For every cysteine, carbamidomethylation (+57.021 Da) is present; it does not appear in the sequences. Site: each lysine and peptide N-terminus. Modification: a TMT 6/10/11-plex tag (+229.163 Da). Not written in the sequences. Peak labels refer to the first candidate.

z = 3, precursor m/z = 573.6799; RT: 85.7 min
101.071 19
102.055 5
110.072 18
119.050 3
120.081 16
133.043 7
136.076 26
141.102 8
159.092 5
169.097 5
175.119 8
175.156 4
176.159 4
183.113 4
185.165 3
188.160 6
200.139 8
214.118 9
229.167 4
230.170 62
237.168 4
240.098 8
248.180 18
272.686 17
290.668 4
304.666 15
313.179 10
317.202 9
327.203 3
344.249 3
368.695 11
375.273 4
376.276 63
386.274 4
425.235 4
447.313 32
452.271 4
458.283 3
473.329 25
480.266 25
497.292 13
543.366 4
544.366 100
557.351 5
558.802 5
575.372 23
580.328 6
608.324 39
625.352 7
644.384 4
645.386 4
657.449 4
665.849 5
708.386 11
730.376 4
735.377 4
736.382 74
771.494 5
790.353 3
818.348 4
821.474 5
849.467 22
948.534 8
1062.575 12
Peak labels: {"376.276": "y1", "447.313": "y2", "544.366": "y3", "272.686": "y3^2+", "657.449": "y4", "771.494": "y5", "317.202": "b1", "480.266": "b2", "608.324": "b3", "736.382": "b4", "849.467": "b5", "948.534": "b6", "1062.575": "b7", "452.271": "a2", "580.328": "a3", "708.386": "a4", "821.474": "a5", "141.102": "PA-CO internal", "169.097": "PA internal", "214.118": "VN internal", "327.203": "IVN internal", "101.071": "Q immonium", "136.076": "Y immonium", "230.170": "cleaved tag"}
Candidate sequences:
#1 SYQQIVNIPAK: 0.99
Modified residues: only the fixed ones
Molecular formula: C73[13C]8H133N17[15N]2O21
Precursor mass error: +2.7 ppm
Backbone bonds with an ion: 10 of 10

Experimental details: In terms of species, the sample is from Canis lupus familiaris. The sample: material: blood plasma. Protease: trypsin. Spectra from Q Exactive Plus.